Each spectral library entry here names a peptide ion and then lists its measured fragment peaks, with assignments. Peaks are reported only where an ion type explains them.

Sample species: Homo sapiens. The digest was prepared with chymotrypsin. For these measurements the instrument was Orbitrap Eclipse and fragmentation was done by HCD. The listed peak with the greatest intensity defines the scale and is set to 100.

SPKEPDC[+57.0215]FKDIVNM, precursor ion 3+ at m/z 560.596
120.080 30 imm F
150.058 44 y_1
157.097 22 b_3 2+
185.092 20 b_2
247.075 30 y_2-NH3
264.101 31 y_2
295.176 11 b_3-H2O
313.187 21 b_3
355.196 8 internal-PKE
357.213 22 internal-KDI
373.120 9 internal-PDC[+57.0215]
391.199 14 internal-FKD
424.220 14 b_4-H2O
442.230 63 b_4
456.281 9 internal-KDIV
545.254 9 b_9 2+
567.276 10 internal-PKEPD
593.765 18 b_10-H2O 2+
602.771 100 b_10 2+
650.308 13 b_11-H2O 2+
654.313 19 b_6
659.314 57 b_11 2+
708.846 10 b_12 2+
709.349 15 b_12 2+ isotope
763.312 11 internal-PDC[+57.0215]FKD
814.342 11 b_7
961.409 27 b_8
1089.501 14 b_9
1204.530 12 b_10
Estimated probability: 0.99

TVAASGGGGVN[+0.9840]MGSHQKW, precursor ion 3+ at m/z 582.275
173.128 69 a_2
201.123 30 b_2
205.097 7 y_1
272.164 12 b_3
333.192 5 y_2
598.311 4 y_4
629.790 4 y_12 2+
658.296 6 y_13 2+
701.817 13 y_14 2+
739.375 29 b_10-H2O
742.359 7 y_6
772.855 5 y_16 2+
773.353 7 y_16 2+ isotope
854.405 100 b_11-H2O
873.405 11 y_7
988.439 20 y_8
1070.458 5 y_9-NH3
1144.527 5 y_10
1201.553 6 y_11
1315.598 4 y_13
1402.625 5 y_14
Estimated probability: 0.99

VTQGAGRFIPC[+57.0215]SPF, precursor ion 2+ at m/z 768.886
120.081 12 imm F
166.086 7 y_1
173.128 12 a_2
201.123 13 b_2
263.139 100 y_2
311.171 6 b_3-H2O
332.161 9 y_3-H2O
345.123 38 internal-PC[+57.0215]S
350.171 29 y_3
607.256 34 y_5
670.364 8 b_7
789.438 8 a_8
817.432 24 b_8
902.521 79 a_9
913.494 5 b_9-NH3
930.515 96 b_9
1080.523 8 y_9
1159.602 13 a_11
1187.599 16 b_11
1208.589 21 y_11
1246.634 52 a_12
1256.618 12 b_12-H2O
1274.630 46 b_12
Estimated probability: 0.99